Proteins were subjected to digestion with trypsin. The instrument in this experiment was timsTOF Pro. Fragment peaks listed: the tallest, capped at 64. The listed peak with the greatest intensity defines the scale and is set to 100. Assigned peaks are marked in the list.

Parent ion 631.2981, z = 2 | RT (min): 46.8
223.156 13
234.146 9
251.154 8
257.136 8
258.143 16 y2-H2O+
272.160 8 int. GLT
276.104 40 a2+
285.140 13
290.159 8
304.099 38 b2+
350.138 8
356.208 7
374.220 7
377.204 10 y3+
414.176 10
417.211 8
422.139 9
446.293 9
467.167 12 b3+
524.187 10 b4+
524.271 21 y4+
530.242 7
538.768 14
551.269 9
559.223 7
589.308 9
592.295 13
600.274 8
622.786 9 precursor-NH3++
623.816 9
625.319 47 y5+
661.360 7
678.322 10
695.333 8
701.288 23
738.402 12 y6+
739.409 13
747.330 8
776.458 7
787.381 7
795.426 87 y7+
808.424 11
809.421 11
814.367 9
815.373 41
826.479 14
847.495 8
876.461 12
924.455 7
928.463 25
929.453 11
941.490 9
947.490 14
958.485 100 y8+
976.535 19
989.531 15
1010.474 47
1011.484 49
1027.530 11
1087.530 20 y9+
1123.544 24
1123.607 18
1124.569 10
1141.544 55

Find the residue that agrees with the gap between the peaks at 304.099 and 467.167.
The residue matching the gap of 163.068 is tyrosine (Y), residue mass 163.063.

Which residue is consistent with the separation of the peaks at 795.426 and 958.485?
The spacing of 163.059 matches tyrosine (Y), whose residue mass is 163.063.

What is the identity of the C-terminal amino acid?
K, lysine.

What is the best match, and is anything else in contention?
* C[Propionamide]EYGLTFTEK, probability 0.99